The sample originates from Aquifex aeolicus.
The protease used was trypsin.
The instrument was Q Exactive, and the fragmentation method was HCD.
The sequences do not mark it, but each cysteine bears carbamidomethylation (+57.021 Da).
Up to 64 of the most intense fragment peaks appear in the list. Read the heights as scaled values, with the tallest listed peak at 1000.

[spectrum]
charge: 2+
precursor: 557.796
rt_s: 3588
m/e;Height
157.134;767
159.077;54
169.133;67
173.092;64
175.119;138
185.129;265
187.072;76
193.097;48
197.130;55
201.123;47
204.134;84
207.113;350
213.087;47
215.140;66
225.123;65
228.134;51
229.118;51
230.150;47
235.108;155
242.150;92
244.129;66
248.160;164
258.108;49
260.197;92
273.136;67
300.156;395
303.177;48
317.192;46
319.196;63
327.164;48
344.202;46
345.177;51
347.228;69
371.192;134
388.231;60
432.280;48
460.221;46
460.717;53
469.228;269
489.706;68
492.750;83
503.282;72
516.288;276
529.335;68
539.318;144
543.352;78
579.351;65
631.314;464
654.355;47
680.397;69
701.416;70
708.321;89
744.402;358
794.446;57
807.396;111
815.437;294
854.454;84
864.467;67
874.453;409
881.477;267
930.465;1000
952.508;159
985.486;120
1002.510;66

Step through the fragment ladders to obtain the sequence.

The precursor sits at m/z 557.796 with charge 2+, so the neutral mass is 1113.577 Da.

y ions in order from the C-terminus, measured from water plus a proton (19.018):
y1 175.119: +156.101 = R
y3 317.192: +142.073 = tentatively A + A
y4 388.231: +71.039 = A
y5 516.288: +128.057 = Q
y6 631.314: +115.026 = D
y7 744.402: +113.088 = L/I
y8 815.437: +71.035 = A
y9 930.465: +115.028 = D
Gap from the last y ion to MH+: 184.12 = a gap that could be A + L/I

b series, read from the N-terminus, starting from a proton (1.007):
b2 185.129: +184.122 = a gap that could be A + L/I
b3 300.156: +115.027 = D
b4 371.192: +71.036 = A

That gives [gap 184.122]DALDQA[gap 142.073]R; these steps do not settle the rest. L = Leu or Ile.

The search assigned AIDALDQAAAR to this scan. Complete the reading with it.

AI accounts for the 184.122 gap (calc. 184.121).
AA accounts for the 142.073 gap (calc. 142.074).
Its calculated mass is 1113.578 Da, and the precursor gives 1113.577.

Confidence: secure
Matched peaks: 157.13 [a2+] | 159.08 [int(DA-CO)] | 175.12 [y1+] | 185.13 [b2+] | 187.07 [int(DA)] | 201.12 [int(ID-CO)] | 229.12 [int(ID)] | 300.16 [b3+] | 317.19 [y3+] | 371.19 [b4+] | 388.23 [y4+] | 516.29 [y5+] | 631.31 [y6+] | 744.40 [y7+] | 815.44 [y8+] | 930.47 [y9+]
Apparently also in the isolation window: YASNTFLATK, charge 2, m/z 558.29; its peaks: 235.11 [b2+] | 248.16 [y2+] | 319.20 [y3+] | 432.28 [y4+] | 579.35 [y5+] | 680.40 [y6+] | 794.45 [y7+] | 881.48 [y8+] | 952.51 [y9+]